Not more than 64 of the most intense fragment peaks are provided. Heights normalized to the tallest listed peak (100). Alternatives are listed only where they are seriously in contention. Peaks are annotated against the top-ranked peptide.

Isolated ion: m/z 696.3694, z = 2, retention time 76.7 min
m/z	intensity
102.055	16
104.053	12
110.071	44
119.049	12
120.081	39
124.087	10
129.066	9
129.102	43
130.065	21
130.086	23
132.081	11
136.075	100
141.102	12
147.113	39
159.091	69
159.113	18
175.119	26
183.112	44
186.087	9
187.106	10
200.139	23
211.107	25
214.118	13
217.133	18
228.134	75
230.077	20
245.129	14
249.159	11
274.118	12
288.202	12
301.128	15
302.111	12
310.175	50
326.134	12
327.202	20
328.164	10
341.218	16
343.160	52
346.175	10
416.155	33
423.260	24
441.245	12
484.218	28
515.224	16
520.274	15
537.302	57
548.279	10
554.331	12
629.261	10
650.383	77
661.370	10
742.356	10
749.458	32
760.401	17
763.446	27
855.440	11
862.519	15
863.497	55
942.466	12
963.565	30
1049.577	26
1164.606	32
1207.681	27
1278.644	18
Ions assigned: 147.113 y1+, 310.175 y2+, 423.260 y3+, 537.302 y4+, 650.383 y5+, 749.458 y6+, 863.497 y7+, 1049.577 y8+, 1164.606 y9+, 1278.644 y10+, 228.134 b2+, 343.160 b3+, 742.356 b6+, 855.440 b7+, 129.102 y1-H2O+, 130.086 y1-NH3+, 520.274 y4-NH3+, 211.107 b2-NH3+, 326.134 b3-NH3+, 200.139 a2+, 214.118 internal-NV, 230.077 internal-ND, 274.118 internal-DW-CO, 301.128 internal-WN, 302.111 internal-DW, 327.202 internal-NVL, 341.218 internal-LNL, 416.155 internal-NDW, 441.245 internal-NVLN, 515.224 internal-DWNV, 136.075 imm(Y), 159.091 imm(W)
Call: INDWNVLNLYK, probability 99%
Modified residues: none; Elemental formula: C65H98N16O18; Monoisotopic mass: 1390.7245 Da; Matched intensity: 65%; Backbone bonds with an ion: 10 of 10; Protein: Uncharacterized protein (DPMN_131114, A0A9D4H414); Organism: Dreissena polymorpha; Termini: one end was not made by the enzyme; Residues the ladder does not order: none

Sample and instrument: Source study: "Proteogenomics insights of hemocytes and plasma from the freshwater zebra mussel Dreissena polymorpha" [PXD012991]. Source organism: Dreissena polymorpha. Proteins were proteolysed with trypsin. The spectra were recorded on Q Exactive.